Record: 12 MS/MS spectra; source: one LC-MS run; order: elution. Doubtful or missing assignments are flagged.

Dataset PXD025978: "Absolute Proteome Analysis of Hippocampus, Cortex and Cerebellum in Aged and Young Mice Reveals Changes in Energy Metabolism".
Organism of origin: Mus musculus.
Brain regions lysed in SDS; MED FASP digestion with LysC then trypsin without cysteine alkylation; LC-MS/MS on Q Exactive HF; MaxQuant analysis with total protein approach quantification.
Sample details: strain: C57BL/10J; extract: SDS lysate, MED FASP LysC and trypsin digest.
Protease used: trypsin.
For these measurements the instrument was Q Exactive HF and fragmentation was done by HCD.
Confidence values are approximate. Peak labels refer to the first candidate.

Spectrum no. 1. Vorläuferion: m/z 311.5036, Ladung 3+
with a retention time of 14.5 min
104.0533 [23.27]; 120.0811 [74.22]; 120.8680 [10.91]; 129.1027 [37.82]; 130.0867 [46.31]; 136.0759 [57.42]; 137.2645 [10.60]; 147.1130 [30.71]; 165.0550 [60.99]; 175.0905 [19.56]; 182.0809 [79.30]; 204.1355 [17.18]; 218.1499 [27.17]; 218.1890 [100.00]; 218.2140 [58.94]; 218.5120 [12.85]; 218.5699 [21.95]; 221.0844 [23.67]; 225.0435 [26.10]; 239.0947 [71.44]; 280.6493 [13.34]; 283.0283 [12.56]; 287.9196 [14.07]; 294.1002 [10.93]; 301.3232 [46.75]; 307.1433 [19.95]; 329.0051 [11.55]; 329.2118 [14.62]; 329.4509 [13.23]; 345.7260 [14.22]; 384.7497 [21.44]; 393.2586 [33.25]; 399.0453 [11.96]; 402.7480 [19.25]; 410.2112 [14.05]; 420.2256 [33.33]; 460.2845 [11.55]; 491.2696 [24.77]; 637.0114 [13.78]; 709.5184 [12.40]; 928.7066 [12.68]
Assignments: no ion series assigned
Rank 1: unassigned
Measured neutral mass: 931.489 Da

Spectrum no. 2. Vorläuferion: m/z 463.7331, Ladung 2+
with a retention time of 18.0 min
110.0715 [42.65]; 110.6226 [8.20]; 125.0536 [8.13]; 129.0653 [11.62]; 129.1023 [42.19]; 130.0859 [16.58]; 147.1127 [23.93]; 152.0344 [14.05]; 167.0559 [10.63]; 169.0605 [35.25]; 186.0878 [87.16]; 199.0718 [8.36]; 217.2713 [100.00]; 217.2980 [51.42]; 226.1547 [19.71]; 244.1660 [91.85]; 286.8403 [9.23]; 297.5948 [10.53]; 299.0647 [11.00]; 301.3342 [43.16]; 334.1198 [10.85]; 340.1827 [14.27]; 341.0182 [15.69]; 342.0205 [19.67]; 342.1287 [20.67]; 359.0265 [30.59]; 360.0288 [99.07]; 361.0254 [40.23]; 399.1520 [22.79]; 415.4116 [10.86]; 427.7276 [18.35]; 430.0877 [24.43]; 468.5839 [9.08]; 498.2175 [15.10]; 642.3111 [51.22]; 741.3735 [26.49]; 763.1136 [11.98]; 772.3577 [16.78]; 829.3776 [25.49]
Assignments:
y1-H2O	129.1023
y1-NH3	130.0859
y1	147.1127
b2-NH3	169.0605
b2	186.0878
y2-H2O	226.1547
y2	244.1660
int PED	342.1287
int GPED	399.1520
y6	642.3111
y7	741.3735
Rank 1: GQVGPEDPK (probable, 85%); none of these (unlikely, 15%)
Mods: none | Theoretical neutral mass: 925.4505 Da | Error: +1.2 ppm | Explained intensity: 39% | Measured neutral mass: 925.452 Da | Residues whose order the peaks leave open: G1-Q2, G4-D7

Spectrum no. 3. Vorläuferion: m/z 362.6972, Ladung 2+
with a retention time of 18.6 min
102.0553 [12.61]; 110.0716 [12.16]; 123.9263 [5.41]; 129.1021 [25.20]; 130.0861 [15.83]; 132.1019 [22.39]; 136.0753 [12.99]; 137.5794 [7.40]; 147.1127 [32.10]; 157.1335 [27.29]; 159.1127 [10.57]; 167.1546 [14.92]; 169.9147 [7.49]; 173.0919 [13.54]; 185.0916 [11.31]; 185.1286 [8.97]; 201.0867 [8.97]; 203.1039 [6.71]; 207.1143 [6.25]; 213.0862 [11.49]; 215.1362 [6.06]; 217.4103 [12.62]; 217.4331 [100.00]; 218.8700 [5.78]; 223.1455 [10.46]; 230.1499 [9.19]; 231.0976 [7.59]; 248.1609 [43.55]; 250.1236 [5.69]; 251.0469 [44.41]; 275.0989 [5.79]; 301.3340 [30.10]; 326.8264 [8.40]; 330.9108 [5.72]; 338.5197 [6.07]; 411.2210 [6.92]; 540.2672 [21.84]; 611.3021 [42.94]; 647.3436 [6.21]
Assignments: no ion series assigned
Rank 1: unknown
Measured neutral mass: 723.380 Da

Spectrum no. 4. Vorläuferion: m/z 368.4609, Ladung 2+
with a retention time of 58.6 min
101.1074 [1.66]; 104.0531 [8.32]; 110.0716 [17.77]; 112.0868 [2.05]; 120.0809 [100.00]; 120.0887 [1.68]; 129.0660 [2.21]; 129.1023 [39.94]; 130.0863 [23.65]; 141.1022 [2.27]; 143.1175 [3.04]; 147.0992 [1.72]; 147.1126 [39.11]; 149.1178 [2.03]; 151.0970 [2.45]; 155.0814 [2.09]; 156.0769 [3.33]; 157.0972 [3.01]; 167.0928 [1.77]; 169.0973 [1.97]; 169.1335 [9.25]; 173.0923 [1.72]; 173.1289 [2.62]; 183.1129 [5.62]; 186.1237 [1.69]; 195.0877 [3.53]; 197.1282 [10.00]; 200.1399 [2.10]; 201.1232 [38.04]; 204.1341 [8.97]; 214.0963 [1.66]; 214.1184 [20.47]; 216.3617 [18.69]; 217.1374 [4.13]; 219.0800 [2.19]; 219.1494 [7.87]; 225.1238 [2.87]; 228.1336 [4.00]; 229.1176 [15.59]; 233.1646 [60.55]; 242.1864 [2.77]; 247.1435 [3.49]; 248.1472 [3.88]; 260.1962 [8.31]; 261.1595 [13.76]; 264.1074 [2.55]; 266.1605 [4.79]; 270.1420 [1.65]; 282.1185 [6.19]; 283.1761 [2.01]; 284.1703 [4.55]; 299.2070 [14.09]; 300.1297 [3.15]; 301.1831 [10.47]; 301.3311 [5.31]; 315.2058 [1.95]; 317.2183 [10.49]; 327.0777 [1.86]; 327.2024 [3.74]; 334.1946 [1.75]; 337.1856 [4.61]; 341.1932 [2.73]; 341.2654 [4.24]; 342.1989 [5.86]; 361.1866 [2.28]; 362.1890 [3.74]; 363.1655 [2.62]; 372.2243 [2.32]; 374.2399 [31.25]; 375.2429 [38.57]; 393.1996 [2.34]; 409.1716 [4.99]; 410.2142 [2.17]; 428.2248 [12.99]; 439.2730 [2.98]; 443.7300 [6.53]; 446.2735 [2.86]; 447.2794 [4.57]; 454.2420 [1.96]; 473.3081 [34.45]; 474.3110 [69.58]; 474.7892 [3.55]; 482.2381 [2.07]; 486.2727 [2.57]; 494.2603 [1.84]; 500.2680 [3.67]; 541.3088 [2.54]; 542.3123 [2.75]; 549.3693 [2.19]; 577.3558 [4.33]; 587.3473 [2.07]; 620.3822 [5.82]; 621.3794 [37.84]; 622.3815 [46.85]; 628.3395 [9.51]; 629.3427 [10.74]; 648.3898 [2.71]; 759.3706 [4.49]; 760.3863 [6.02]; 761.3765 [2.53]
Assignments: no ion series assigned
Rank 1: none found
Measured neutral mass: 734.907 Da
Part of the spectrum fits: IDLMSISGHK, 3+, precursor 367.53. Ions: y1 147.1126, b2 229.1176, y2 284.1703, y3 341.1932, y4 428.2248, y5 541.3088, y6 628.3395, b7 760.3863

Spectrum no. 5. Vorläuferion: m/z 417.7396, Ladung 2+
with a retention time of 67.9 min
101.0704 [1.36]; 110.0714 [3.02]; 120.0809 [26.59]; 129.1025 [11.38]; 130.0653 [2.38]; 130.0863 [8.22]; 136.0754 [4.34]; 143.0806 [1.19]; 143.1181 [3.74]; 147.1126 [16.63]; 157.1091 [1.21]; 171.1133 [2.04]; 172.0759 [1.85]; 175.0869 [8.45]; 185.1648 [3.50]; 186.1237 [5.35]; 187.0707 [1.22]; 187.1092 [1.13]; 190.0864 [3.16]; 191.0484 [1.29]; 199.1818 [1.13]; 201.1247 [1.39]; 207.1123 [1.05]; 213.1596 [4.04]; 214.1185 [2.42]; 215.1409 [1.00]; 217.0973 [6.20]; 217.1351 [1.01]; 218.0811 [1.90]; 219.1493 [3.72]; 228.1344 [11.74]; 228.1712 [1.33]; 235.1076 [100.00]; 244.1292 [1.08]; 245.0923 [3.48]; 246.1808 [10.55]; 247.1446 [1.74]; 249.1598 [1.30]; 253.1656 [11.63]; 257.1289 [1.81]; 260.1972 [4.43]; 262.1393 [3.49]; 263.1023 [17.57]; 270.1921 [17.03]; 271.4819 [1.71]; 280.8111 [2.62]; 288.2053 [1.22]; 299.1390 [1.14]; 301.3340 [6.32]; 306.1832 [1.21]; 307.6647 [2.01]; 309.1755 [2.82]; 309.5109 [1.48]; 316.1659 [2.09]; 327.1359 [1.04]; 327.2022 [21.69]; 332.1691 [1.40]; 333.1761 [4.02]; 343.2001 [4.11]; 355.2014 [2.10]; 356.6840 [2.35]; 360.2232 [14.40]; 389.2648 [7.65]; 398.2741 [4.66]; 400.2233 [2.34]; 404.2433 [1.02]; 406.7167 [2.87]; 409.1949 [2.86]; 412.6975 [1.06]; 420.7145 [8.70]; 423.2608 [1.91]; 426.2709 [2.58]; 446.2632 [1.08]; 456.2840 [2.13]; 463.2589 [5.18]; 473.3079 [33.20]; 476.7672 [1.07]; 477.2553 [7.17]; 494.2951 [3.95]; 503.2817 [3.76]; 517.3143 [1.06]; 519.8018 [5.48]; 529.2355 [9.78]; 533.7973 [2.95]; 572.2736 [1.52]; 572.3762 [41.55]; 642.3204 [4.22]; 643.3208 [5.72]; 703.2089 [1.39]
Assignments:
imm. F	120.0809
y1-H2O	129.1025
y1-NH3	130.0863
y1	147.1126
int VL-CO	185.1648
int NV-CO	186.1237
int VL	213.1596
int NV	214.1185
int FV-CO	219.1493
int LN	228.1344
y2-H2O	228.1712
a2	235.1076
b2-H2O	245.0923
y2	246.1808
int FV	247.1446
b2	263.1023
int VLN	327.2022
y3-NH3	343.2001
y3	360.2232
int VLNV	426.2709
y4-NH3	456.2840
y4	473.3079
b5-NH3	572.2736
y5	572.3762
Rank 1: DFVLNVK (likely, 80%); none of these (unlikely, 20%)
Measured neutral mass: 833.465 Da
Probable second peptide in the scan: RHDFRQLLVGLADK, 4+, precursor 417.74. Ions: y2 262.1393, y3 333.1761, b3 409.1949, y4 446.2632, y5 503.2817

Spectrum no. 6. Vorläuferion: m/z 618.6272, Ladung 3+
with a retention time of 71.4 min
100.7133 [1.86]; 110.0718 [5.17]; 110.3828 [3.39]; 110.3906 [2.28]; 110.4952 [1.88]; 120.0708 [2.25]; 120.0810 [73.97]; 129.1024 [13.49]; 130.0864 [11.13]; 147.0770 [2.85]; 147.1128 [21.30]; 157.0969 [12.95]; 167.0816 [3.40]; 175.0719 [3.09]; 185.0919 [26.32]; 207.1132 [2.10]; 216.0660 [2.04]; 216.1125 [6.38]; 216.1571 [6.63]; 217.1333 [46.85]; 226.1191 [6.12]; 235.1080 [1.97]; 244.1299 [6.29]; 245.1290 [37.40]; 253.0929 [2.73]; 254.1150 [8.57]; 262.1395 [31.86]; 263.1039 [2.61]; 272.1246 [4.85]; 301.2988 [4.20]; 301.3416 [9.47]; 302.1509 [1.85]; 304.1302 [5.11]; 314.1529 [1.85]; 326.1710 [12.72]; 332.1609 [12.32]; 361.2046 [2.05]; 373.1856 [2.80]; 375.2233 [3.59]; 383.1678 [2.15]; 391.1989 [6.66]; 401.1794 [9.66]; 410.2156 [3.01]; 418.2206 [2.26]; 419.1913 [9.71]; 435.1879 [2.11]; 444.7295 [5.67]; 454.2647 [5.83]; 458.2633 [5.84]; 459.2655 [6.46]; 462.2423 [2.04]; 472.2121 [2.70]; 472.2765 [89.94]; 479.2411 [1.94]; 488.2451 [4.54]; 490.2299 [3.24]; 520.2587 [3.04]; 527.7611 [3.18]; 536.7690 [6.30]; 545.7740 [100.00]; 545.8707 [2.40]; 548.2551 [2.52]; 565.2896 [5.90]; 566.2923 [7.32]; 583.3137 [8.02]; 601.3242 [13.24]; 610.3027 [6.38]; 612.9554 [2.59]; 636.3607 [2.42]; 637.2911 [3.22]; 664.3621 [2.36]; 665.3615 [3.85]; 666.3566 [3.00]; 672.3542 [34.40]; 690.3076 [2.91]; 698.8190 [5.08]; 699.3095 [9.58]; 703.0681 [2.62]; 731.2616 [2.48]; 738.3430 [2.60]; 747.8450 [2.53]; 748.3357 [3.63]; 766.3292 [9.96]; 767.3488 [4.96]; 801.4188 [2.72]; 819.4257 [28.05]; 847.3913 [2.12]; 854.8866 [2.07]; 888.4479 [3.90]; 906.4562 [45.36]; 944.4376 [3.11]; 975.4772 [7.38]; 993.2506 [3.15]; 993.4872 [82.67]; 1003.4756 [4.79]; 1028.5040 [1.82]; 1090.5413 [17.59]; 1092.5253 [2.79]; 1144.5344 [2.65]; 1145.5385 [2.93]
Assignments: no ion series assigned
Rank 1: no reliable match
Measured neutral mass: 1852.860 Da
Part of the spectrum fits: FPSSFAEPLDK, 2+, precursor 619.31. Ions: y1 147.1128, b2 245.1290, y2 262.1395, b3 332.1609, y3 375.2233, b4 419.1913, y4 472.2765, y6 672.3542, y7 819.4257, y8 906.4562, y9 993.4872, y10 1090.5413

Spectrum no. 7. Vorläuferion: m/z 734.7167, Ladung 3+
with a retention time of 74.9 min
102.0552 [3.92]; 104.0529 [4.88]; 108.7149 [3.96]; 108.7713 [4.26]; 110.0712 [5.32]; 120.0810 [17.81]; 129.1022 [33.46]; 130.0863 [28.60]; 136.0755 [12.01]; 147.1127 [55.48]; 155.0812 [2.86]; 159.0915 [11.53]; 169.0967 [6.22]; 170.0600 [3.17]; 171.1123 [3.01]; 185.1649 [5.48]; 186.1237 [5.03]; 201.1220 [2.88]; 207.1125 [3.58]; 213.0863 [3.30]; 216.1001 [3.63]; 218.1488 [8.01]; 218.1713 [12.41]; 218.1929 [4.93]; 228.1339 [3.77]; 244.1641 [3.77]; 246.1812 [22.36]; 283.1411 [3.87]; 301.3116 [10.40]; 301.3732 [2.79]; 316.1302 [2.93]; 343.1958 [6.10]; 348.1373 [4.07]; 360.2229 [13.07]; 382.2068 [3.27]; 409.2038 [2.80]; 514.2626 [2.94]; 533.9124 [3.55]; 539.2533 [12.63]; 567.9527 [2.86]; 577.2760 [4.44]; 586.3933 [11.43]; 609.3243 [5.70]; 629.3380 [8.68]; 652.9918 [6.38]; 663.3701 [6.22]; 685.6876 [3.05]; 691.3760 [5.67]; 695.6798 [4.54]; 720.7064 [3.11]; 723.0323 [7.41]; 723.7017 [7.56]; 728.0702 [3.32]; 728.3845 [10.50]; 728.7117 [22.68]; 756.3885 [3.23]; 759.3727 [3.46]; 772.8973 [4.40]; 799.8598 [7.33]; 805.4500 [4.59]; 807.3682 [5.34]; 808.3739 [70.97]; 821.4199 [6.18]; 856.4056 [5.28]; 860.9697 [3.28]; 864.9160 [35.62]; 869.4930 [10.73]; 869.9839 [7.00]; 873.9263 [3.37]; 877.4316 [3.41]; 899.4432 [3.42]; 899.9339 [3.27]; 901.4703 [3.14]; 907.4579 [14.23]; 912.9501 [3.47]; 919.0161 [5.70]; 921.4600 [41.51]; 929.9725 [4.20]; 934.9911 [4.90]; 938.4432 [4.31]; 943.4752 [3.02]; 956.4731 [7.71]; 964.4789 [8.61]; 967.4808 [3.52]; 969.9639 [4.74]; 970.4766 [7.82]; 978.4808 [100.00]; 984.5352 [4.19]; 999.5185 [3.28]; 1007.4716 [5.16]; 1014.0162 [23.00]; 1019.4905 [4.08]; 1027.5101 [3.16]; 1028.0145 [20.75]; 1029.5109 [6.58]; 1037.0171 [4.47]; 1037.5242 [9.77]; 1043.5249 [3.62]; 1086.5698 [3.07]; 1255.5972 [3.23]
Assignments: no ion series assigned
Rank 1: no confident match
Measured neutral mass: 2201.128 Da

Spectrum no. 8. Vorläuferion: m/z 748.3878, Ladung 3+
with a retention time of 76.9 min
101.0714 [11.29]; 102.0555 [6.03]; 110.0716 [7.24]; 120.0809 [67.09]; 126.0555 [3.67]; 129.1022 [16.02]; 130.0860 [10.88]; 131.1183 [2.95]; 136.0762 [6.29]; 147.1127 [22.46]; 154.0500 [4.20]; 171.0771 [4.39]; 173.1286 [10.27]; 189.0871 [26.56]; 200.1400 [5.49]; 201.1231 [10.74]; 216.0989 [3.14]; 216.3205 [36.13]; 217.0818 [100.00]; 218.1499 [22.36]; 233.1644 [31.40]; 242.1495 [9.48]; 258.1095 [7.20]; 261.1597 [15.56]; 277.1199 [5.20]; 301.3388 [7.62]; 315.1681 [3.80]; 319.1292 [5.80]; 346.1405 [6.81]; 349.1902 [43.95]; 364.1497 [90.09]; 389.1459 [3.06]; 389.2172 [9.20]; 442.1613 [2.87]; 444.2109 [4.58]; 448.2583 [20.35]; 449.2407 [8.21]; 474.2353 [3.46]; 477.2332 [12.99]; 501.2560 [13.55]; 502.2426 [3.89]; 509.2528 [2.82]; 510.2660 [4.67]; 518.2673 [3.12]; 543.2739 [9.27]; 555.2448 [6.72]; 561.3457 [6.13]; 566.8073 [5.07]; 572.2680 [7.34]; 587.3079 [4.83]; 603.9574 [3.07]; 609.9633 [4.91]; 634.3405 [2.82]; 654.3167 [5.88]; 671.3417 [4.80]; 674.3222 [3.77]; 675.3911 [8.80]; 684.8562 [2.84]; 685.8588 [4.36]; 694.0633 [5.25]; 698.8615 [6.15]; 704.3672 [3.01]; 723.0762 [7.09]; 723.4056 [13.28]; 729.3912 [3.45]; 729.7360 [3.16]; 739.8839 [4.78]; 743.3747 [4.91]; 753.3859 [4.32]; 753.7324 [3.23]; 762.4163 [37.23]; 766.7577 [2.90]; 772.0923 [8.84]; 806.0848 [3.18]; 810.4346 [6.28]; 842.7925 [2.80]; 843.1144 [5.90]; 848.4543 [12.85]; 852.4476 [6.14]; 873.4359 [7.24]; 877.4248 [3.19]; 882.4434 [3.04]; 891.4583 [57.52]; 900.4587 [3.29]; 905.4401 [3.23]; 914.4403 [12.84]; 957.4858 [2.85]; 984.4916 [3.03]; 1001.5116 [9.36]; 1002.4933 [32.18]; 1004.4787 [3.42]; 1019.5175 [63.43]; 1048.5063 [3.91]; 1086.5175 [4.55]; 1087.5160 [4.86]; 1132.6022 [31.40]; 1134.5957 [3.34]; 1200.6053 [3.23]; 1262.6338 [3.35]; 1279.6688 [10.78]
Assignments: no ion series assigned
Rank 1: unidentified
Measured neutral mass: 2242.142 Da

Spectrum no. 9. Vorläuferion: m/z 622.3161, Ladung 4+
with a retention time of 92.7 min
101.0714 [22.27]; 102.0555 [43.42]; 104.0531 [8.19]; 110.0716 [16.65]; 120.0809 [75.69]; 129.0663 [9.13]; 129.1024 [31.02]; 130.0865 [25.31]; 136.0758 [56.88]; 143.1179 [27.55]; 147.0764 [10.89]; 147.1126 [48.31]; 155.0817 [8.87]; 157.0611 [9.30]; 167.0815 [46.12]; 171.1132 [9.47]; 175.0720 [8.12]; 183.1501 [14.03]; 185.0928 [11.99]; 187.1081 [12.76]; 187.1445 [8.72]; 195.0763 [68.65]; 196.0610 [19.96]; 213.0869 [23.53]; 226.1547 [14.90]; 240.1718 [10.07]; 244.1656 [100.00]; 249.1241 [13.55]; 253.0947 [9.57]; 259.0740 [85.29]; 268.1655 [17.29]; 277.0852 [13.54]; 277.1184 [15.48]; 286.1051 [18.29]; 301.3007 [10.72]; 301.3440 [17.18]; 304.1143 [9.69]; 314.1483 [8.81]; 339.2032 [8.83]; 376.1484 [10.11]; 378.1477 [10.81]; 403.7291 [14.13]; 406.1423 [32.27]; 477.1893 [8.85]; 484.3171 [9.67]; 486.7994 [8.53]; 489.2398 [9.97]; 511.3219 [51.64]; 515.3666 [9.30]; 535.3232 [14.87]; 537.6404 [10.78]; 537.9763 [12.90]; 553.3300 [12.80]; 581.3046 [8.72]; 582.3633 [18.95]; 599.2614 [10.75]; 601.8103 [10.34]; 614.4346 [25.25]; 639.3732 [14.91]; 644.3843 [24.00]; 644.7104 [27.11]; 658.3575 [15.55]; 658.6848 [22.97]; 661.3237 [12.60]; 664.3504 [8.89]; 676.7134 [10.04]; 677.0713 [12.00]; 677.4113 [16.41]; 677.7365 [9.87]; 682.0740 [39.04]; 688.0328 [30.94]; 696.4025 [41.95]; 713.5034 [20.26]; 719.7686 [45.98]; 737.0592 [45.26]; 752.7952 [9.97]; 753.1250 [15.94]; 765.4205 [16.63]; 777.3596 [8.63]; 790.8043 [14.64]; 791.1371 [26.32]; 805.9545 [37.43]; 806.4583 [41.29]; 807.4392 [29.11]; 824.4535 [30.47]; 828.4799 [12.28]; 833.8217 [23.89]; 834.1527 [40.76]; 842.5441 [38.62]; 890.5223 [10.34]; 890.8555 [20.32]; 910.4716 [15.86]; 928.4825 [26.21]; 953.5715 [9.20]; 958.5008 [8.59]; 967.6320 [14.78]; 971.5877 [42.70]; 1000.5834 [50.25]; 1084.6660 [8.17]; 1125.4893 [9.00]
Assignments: no ion series assigned
Rank 1: unassigned
Measured neutral mass: 2485.235 Da

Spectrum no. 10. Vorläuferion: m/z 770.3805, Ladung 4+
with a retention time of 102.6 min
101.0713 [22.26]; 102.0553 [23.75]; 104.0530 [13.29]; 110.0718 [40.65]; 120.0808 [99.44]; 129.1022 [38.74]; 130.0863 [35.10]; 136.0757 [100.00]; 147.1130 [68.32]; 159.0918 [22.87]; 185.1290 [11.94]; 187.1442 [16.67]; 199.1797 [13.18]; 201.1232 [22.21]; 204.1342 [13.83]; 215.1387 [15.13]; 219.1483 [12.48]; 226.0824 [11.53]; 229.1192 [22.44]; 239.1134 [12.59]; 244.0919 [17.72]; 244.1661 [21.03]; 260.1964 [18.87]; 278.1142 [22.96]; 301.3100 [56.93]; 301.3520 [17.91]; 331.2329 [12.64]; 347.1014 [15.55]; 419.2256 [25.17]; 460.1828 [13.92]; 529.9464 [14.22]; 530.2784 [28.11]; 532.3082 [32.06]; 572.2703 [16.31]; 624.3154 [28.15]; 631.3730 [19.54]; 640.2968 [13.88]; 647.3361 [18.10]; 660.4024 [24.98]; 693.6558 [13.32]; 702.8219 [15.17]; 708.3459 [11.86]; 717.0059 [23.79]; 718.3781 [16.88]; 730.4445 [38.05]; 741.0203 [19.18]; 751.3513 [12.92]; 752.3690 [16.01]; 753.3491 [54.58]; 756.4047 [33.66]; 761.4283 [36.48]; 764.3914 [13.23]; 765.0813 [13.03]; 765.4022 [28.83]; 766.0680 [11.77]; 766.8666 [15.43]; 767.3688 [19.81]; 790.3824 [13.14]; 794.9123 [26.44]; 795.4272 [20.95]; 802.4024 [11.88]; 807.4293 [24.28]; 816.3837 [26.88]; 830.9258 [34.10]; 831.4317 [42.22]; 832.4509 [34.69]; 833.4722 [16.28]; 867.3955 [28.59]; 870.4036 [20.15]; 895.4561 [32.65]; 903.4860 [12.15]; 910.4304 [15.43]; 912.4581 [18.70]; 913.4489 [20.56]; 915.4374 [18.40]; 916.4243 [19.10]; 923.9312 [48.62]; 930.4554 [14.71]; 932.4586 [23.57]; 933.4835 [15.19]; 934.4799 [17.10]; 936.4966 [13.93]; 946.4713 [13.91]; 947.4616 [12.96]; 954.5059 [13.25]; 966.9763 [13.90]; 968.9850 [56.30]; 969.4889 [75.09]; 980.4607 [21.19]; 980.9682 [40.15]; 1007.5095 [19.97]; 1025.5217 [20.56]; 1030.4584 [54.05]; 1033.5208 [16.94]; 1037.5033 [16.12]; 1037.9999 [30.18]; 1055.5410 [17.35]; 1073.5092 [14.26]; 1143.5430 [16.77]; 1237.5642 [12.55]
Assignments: no ion series assigned
Rank 1: none found
Measured neutral mass: 3077.493 Da
Part of the spectrum fits: THNSALEYNIFEGMECRGSPLVVISQGK, 4+, precursor 770.63. Ions: y1 147.1130, y2 204.1342, b2 239.1134, y4 419.2256, y5 532.3082, y6 631.3730, y7 730.4445, b7 753.3491, b9 1030.4584, b10 1143.5430

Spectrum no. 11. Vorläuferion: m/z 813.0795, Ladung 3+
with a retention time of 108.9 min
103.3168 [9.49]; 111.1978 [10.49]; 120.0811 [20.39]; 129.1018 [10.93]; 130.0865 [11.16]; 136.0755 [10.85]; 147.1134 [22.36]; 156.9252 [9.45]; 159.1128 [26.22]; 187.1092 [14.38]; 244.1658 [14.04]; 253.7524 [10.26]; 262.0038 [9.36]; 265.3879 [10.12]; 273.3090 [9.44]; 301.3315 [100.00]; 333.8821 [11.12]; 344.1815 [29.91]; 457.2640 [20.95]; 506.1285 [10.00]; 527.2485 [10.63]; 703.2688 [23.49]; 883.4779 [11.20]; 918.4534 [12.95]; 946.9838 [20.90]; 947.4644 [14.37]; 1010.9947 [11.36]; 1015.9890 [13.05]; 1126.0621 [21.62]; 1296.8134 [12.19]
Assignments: no ion series assigned
Rank 1: unknown
Measured neutral mass: 2436.217 Da

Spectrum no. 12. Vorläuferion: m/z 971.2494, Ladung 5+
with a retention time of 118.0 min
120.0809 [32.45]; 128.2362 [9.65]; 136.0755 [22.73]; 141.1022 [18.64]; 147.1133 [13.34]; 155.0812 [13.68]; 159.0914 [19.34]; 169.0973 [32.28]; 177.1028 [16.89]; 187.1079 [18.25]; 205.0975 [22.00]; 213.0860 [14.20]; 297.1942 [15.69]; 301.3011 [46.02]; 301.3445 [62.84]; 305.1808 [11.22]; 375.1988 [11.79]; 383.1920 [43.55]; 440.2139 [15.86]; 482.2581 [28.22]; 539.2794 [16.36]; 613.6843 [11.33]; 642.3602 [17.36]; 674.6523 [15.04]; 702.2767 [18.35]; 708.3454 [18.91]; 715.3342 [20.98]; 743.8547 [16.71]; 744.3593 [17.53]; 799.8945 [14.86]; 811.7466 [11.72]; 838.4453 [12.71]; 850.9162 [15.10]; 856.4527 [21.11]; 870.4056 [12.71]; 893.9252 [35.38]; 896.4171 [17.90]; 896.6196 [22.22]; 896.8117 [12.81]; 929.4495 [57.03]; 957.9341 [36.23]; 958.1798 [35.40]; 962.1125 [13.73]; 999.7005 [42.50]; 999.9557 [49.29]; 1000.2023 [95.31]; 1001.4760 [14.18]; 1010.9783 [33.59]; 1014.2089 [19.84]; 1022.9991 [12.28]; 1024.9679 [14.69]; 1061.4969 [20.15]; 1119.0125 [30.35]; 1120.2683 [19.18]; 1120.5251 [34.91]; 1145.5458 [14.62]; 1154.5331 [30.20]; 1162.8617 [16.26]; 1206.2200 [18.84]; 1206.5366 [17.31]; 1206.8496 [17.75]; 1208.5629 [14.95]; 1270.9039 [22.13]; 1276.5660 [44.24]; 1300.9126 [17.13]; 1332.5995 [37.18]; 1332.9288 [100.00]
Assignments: no ion series assigned
Rank 1: unknown
Measured neutral mass: 4851.211 Da